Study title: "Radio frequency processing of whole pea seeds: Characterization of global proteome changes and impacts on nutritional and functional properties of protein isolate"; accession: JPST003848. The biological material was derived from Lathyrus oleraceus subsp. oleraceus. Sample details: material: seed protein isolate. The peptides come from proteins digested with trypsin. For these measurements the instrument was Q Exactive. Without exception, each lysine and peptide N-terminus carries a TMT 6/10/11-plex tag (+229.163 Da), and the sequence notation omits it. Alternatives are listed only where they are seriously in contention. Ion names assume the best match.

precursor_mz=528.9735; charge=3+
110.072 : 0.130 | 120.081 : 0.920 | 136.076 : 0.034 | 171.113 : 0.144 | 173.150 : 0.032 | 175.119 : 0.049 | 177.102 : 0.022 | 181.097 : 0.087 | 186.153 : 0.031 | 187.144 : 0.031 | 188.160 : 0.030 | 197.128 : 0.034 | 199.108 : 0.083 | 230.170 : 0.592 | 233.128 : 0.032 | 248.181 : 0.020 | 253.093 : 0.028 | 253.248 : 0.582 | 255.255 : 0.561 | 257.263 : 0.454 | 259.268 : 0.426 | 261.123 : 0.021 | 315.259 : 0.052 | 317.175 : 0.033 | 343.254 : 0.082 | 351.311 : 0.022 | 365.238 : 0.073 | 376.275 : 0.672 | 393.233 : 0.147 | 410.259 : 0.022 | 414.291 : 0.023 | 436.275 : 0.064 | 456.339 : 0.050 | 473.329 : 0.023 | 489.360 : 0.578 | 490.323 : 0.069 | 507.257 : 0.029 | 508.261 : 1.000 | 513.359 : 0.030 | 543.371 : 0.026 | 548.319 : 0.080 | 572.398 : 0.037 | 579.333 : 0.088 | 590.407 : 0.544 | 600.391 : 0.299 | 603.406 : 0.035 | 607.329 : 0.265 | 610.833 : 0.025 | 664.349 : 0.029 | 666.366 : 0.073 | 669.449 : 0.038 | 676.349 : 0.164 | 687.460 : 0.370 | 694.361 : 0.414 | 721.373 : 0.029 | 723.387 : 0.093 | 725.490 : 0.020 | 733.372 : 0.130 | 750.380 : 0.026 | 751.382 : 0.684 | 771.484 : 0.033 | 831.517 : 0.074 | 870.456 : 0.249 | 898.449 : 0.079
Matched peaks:
imm. F	120.081
imm. Y	136.076
int(PT-CO)	171.113
int(PT-H2O)	181.097
int(PT)	199.108
intact tag	230.170
a1	365.238
y1	376.275
b1	393.233
y2	489.360
b2	508.261
y3-H2O	572.398
a3	579.333
y3	590.407
b3	607.329
a4	666.366
y4-H2O	669.449
b4-H2O	676.349
y4	687.460
b4	694.361
a5	723.387
b5-H2O	733.372
b5	751.382
a6	870.456
b6	898.449
Sequence: YDVSGFPTLK
Confidence: 0.99
Not ruled out: none found
Modified residues: only the fixed ones | Monoisotopic mass: 1583.8965 Da | Explained intensity: 67% | Backbone bonds with an ion: 9 of 9 | Residues the ladder does not order: none